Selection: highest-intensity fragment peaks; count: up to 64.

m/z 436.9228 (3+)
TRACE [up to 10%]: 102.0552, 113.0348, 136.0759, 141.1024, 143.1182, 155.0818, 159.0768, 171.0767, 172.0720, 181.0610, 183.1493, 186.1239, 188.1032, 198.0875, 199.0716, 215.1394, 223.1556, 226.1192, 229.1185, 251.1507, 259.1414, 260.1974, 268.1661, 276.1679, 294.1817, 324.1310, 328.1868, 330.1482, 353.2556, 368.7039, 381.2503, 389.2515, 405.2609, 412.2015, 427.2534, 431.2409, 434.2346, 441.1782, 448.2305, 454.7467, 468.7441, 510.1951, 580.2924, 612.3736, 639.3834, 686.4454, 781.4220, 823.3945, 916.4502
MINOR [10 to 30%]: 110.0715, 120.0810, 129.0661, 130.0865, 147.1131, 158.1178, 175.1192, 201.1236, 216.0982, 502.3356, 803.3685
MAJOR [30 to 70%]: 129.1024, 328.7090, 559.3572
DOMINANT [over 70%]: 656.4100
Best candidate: no reliable match
Observed mass: 1307.747 Da

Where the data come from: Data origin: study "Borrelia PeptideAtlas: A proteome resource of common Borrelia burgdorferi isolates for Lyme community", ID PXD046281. Species of origin: Borreliella burgdorferi. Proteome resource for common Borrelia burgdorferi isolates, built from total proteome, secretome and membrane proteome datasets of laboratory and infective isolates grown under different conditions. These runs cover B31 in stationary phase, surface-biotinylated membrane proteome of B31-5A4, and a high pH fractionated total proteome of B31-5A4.